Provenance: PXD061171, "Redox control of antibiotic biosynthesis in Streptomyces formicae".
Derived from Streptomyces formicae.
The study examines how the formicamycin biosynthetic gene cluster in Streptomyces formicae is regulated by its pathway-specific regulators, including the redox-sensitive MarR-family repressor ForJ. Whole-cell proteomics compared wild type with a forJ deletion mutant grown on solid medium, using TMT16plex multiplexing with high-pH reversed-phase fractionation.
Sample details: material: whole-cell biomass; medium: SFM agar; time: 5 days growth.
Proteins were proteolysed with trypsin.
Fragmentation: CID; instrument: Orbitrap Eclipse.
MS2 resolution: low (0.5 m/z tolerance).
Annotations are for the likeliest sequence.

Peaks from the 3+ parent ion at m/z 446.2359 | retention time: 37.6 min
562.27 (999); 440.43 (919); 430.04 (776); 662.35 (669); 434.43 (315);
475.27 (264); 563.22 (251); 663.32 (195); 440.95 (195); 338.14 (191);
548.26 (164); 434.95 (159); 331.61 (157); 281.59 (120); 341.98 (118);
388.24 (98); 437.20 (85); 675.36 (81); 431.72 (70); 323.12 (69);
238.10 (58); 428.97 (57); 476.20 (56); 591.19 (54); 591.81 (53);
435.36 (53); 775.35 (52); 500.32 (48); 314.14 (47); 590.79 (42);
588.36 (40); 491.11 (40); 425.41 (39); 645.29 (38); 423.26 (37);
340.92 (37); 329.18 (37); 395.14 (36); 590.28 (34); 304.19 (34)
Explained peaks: y2 +YR = 338.14, y3 +H = 475.27, y3 2+ = 238.10, y4 +S = 562.27, y4 2+ = 281.59, y5 +L = 675.36, y6 2+ +N = 395.14, b1 +[TMTpro]-E = 434.43, b2 +N = 548.26, b3 +N = 662.35, b4 +L = 775.35, b4 2+ = 388.24, b5 2+ +S = 431.72, b6 2+ +H = 500.32, y5-H2O 2+ = 329.18, b3-NH3 = 645.29, p-H2O 3+ = 440.43, y3 isotope = 476.20, y4 isotope = 563.22, b3 isotope = 663.32
Rank 1: [TMTpro]-ENNLSHYR [almost certain, 99%]
Chemical formula: C51[13C]7H90N16[15N]2O18
Intensity explained: 69%
Bond coverage: 6 of 7
From protein: Phosphatase (KY5_2911, A0A291Q8A0)
Protein positions: 30-37
Taxon: Streptomyces formicae
Precursor neutral mass: 1335.686 Da